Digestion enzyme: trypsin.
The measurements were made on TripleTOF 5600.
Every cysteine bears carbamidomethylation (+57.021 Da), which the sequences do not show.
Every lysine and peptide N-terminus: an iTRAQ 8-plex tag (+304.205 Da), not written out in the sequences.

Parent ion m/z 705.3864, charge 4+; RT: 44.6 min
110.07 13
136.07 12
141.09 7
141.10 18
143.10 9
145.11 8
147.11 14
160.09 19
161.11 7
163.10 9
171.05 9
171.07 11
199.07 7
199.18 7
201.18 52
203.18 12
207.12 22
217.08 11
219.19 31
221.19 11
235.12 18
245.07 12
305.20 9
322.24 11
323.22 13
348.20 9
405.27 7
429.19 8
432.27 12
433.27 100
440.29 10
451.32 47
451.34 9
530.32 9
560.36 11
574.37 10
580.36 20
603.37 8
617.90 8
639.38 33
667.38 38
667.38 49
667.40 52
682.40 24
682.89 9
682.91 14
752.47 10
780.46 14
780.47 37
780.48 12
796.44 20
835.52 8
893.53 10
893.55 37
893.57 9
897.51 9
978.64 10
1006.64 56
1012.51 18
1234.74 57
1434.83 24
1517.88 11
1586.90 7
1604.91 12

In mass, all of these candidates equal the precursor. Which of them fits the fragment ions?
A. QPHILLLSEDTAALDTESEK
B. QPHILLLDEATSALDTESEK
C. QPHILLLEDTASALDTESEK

B: QPHILLLDEATSALDTESEK.

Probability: 99%
Peaks accounted for:
199.07	DT-H2O internal
217.08	DT internal
235.12	PH internal
348.20	PHI internal
405.27	a1
433.27	b1
451.32	y1
530.32	b2
560.36	b7^2+
580.36	y2
639.38	a3
667.38	b3
667.40	y3
682.40	b9^2+
752.47	a4
780.47	b4
796.44	y4
893.55	b5
978.64	a6
1006.64	b6
1012.51	y6
1234.74	b8
1434.83	b10
1517.88	b11-H2O
1604.91	b12-H2O